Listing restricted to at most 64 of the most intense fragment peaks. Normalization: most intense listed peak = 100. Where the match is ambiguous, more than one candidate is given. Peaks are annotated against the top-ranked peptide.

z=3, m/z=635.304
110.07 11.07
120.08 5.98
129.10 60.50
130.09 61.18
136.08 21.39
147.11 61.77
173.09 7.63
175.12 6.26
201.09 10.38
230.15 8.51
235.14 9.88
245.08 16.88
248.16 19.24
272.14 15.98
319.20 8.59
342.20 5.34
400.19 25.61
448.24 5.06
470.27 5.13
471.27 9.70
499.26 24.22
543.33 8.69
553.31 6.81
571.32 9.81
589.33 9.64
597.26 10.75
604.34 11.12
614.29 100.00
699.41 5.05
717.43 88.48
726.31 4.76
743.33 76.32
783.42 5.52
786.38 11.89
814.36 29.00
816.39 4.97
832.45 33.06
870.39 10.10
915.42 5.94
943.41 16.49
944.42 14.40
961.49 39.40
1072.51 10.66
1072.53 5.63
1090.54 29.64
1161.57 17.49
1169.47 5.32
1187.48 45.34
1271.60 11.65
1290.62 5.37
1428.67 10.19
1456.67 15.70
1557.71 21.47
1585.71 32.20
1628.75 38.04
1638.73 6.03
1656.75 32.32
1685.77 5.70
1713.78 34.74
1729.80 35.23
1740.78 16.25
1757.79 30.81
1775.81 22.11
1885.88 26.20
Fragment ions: {"147.11": "y1+ +K", "248.16": "y2+ +T", "319.20": "y3+ +A", "448.24": "y4+ +E", "604.34": "y5+ +R", "717.43": "y6+ +L", "832.45": "y7+ +D", "961.49": "y8+ +E", "1090.54": "y9+ +E", "1161.57": "y10+ +A", "1290.62": "y11+ +E", "272.14": "b2+ +RD", "400.19": "b3+ +Q", "499.26": "b4+ +V", "614.29": "b5+ +D", "743.33": "b6+ +E", "814.36": "b7+ +A", "943.41": "b8+ +E", "1187.48": "b10+ +ED", "1456.67": "b12+ +LR", "1585.71": "b13+ +E", "1656.75": "b14+ +A", "1757.79": "b15+ +T", "129.10": "y1-H2O+", "130.09": "y1-NH3+", "230.15": "y2-H2O+", "699.41": "y6-H2O+", "1072.53": "y9-H2O+", "1729.80": "y15-H2O+", "597.26": "b5-NH3+", "726.31": "b6-NH3+", "1169.47": "b10-H2O+", "1638.73": "b14-H2O+", "1740.78": "b15-NH3+", "870.39": "b15-H2O++", "471.27": "a4+", "786.38": "a7+", "915.42": "a8+", "1428.67": "a12+", "1557.71": "a13+", "1628.75": "a14+", "173.09": "internal AT", "201.09": "internal EA", "245.08": "internal DE", "470.27": "internal LREA"}
Top candidate: RDQVDEAEEDLREATK
Match probability: 99%
Mods: none
Chemical formula: C76H126N24O33
Calculated mass: 1902.8919 Da
Matched intensity: 83%
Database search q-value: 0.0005
Taxon: Spodoptera frugiperda
Stretches of unproven order: R1-D2

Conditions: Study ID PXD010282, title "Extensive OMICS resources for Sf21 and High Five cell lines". Species in the dataset: Spodoptera frugiperda and Trichoplusia ni. The sample: strain: Sf21; material: cells; extract: tryptic peptides, high pH reversed-phase prefractionated; method: MaxQuant Andromeda peak list, HCD FTMS. Proteolysis was carried out with trypsin. These are deconvoluted peaks, so an ion of higher charge, the precursor included, can appear at its 1+ m/z.